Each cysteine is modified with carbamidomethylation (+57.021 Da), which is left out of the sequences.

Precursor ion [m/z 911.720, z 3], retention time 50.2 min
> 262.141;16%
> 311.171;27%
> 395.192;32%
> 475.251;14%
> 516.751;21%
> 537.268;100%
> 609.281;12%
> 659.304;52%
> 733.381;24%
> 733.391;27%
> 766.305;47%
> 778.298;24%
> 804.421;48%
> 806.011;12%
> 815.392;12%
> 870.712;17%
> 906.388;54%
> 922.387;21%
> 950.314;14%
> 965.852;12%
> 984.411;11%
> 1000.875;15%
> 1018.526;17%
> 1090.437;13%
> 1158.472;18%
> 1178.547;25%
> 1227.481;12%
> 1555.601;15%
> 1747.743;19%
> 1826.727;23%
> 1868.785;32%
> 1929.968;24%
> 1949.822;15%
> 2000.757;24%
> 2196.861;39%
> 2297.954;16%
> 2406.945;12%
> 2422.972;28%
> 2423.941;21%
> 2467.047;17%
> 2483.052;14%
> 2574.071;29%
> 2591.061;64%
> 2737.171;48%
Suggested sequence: not identified

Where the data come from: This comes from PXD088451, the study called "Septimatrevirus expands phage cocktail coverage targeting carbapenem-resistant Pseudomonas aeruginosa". Digestion of the proteins employed trypsin. Tandem mass spectra were obtained on timsTOF HT.